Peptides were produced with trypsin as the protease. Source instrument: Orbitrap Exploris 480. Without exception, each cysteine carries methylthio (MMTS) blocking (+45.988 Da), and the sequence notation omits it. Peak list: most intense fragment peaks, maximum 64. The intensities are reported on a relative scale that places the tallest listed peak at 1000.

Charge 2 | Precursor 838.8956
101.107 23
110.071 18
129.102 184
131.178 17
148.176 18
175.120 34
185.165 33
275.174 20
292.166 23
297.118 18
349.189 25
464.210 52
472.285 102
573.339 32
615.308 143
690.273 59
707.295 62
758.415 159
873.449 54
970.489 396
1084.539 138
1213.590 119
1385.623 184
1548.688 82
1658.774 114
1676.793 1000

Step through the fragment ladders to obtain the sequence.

Charge 2+ and m/z 838.8956 put the neutral mass of the precursor at 1675.777 Da.

y series, C-terminal end first, starting from the mass of water plus a proton (19.018):
y1 175.120: +156.102 = R
y 472.285: +297.165 = a gap of unknown composition
y 573.339: +101.054 = T
y 758.415: +185.076 = a gap that could be A + N, or G + Q
y 873.449: +115.034 = D
y 970.489: +97.040 = P
y 1084.539: +114.050 = N
y 1213.590: +129.051 = E
y 1385.623: +172.033 = a gap that could be D + G
y 1548.688: +163.065 = Y
The whole peptide (MH+) lies 128.10 above the last y ion, matching K

For the b series, read from the N-terminus and start from a proton (1.007):
b2 292.166: +291.159 = a gap that could be K + Y
b3 349.189: +57.023 = G
b4 464.210: +115.021 = D
b6 707.295: +243.085 = a gap that could be D + Q, or E + N, or G + W

That gives KYGDENPD{185.076}T{297.165}R; these steps do not settle the rest.

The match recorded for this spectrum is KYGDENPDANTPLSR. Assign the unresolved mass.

185.076 Da is AN, whose residues add up to 185.080.
297.165 Da is PLS, whose residues add up to 297.169.
Calculated mass 1675.780 Da; observed 1675.777 Da.

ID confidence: 99%
Peak labels: 101.11 (a1); 175.12 (y1); 292.17 (b2); 349.19 (b3); 464.21 (b4); 472.29 (y4); 573.34 (y5); 690.27 (b6-NH3); 707.30 (b6); 758.42 (y7); 873.45 (y8); 970.49 (y9); 1084.54 (y10); 1213.59 (y11); 1385.62 (y13); 1548.69 (y14); 1676.79 (p)